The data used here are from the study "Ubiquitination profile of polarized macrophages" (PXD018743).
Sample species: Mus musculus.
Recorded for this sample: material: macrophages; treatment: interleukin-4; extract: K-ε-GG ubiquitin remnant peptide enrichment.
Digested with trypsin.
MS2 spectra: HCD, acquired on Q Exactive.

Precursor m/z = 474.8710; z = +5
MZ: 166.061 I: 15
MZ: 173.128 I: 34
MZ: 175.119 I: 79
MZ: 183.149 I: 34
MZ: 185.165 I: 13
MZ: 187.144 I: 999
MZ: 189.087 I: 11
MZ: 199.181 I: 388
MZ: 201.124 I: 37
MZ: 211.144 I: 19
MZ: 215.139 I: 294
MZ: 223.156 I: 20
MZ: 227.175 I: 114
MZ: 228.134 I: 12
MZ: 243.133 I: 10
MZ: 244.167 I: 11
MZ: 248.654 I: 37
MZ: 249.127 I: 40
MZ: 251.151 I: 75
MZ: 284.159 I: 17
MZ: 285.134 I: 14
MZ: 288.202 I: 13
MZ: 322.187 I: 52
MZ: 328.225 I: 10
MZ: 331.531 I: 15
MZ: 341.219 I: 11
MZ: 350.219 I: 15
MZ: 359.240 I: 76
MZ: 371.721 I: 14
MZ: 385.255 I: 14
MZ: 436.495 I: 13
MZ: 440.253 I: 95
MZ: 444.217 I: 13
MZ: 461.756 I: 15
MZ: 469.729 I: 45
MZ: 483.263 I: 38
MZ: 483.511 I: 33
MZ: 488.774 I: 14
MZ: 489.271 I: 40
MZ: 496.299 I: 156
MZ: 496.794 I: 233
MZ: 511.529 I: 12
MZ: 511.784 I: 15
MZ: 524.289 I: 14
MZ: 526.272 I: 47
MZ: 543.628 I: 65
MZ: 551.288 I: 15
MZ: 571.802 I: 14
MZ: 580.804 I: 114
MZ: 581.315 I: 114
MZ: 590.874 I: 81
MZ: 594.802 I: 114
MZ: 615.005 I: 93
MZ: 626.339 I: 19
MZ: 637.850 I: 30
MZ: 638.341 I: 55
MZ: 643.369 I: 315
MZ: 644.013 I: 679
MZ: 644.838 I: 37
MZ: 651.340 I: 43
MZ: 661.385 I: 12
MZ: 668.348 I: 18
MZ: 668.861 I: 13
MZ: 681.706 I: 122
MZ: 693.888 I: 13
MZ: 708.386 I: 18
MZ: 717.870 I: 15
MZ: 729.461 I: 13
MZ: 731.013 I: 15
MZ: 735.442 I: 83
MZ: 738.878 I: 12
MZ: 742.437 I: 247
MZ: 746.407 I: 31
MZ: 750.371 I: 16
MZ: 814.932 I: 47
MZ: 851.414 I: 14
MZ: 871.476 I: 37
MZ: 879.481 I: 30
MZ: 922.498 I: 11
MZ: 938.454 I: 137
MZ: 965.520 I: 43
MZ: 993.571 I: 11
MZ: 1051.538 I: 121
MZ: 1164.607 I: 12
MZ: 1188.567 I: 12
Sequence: TLLISTLHRPMDLHVFHALR (secure, 99%)
Modifications: none; Molecular formula: C108H176N32O26S; Theoretical neutral mass: 2369.3154 Da; Protein: Prolow-density lipoprotein receptor-related protein 1 (Lrp1, Q91ZX7); Protein positions: 3267-3286; Protein's organism: Mus musculus; Observed mass: 2369.319 Da
Matched peaks:
173.128,int. IS-CO
175.119,y1
187.144,a2
189.087,int. ST
199.181,int. LL-CO
201.124,int. IS
215.139,b2
223.156,int. LH-CO
227.175,int. LL
248.654,y4²⁺
251.151,int. LH
285.134,int. FH
288.202,y2
322.187,y5²⁺
328.225,b3
331.531,y8³⁺
350.219,int. LHV
359.240,y3
371.721,y6²⁺
440.253,y7²⁺
496.299,y4
496.794,y8²⁺
543.628,b14³⁺
581.315,y14³⁺
615.005,y15³⁺
626.339,y5-NH3
643.369,y5
644.013,y16³⁺
668.348,y11²⁺
681.706,y17³⁺
742.437,y6
814.932,y13²⁺
871.476,y14²⁺
965.520,y16²⁺